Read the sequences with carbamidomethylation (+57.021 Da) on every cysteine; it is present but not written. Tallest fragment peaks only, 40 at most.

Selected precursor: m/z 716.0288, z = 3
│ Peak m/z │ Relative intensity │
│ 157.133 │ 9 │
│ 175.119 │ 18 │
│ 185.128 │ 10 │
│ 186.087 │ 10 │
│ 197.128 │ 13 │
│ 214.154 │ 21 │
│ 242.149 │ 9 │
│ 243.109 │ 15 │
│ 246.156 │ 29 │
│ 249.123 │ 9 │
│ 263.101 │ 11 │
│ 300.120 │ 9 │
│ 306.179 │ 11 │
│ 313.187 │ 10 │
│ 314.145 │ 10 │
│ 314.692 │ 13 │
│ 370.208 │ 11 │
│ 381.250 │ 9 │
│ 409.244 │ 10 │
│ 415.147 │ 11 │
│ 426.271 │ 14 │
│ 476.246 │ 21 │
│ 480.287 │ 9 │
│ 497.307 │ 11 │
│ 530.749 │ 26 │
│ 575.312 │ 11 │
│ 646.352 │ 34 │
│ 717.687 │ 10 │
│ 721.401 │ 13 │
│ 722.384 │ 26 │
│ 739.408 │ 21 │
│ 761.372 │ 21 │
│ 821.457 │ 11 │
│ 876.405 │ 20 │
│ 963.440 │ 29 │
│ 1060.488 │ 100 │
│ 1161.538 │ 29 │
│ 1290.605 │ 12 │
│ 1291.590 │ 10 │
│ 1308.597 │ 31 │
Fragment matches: [(157.133, "int. IA-CO"), (175.119, "y1+"), (185.128, "int. IA"), (186.087, "int. AN"), (214.154, "a2+"), (242.149, "b2+"), (243.109, "int. NQ"), (246.156, "y2+"), (249.123, "int. FT"), (300.120, "int. PSD"), (313.187, "b3+"), (314.145, "int. ANQ"), (370.208, "int. ALAN"), (409.244, "b4-NH3+"), (415.147, "int. PSDD"), (426.271, "b4+"), (476.246, "y4+"), (497.307, "b5+"), (530.749, "y10++"), (575.312, "y5+"), (646.352, "y6+"), (721.401, "b7-H2O+"), (722.384, "b7-NH3+"), (739.408, "b7+"), (761.372, "y7+"), (821.457, "b8-NH3+"), (876.405, "y8+"), (963.440, "y9+"), (1060.488, "y10+"), (1161.538, "y11+"), (1290.605, "y12-H2O+"), (1308.597, "y12+")]
Rank 1: QIALANQVFTPSDDAVTEAR
P(correct): 99%
Elemental formula: C92H148N26O33
Theoretical neutral mass: 2145.0702 Da
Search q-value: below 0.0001
From protein: L-malyl-CoA/beta-methylmalyl-CoA lyase (mclA, Q5LMF5)
Species: Ruegeria pomeroyi
Observed mass: 2145.065 Da
Residues whose order the peaks leave open: Q1-I2, N6-Q7, T17-E18

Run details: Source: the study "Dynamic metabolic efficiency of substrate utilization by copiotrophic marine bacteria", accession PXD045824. The study covers Alteromonas macleodii and Ruegeria pomeroyi DSS-3. The sample: strain: DSS-3; material: cells; medium: acetate. Protein digestion was performed with trypsin. The instrument used was Orbitrap Fusion.